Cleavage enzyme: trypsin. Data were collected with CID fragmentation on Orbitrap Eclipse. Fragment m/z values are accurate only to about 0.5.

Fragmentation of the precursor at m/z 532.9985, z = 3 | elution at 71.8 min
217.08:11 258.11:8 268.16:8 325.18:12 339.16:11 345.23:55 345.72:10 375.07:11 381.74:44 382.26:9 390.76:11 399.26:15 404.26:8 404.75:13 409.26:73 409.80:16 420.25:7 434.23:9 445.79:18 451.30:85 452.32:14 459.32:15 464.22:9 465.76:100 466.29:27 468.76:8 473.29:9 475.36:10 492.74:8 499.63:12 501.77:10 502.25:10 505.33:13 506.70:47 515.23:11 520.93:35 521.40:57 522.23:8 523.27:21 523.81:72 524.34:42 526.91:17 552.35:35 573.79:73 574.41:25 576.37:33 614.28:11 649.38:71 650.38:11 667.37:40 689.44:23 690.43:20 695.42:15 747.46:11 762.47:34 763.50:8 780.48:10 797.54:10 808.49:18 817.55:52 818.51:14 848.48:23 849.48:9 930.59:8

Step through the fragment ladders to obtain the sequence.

Charge 3+ and m/z 532.9985 put the neutral mass of the precursor at 1595.974 Da.

y ions in order from the C-terminus, measured from water plus a proton (19.018):
y1 451.30: +432.28 = K(+304.21)
y2 552.35: +101.05 = T
y3 667.37: +115.02 = D
y4 780.48: +113.11 = L/I
Taking the last y ion from MH+ leaves 816.50 = a gap, left open

The b series is read from the N-terminus and starts from a proton (1.007):
b1 404.26: +403.25 = V with the terminal +304.21
b2 505.33: +101.07 = T
b3 576.37: +71.04 = A
b4 689.44: +113.07 = L/I
b5 817.55: +128.11 = Q
b6 930.59: +113.04 = L/I
From the end of the b ladder to the whole peptide (MH+, less water): 648.38 = a gap, left open

Result: [TMTpro]-VTALQLDTK[TMTpro], 1595.974 Da (calculated). The masses do not tell L from I, so that choice is not read from the ladders.

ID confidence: high
Annotated peaks:
- y1, 451.30
- y2, 552.35
- y3, 667.37
- y4, 780.48
- y4++, 390.76
- b1, 404.26
- b2, 505.33
- b3, 576.37
- b4, 689.44
- b4++, 345.23
- b5, 817.55
- b5++, 409.26
- b6, 930.59
- b6++, 465.76
- b7++, 523.81
- b8++, 573.79
- y1 isotope, 452.32
- b5 isotope, 818.51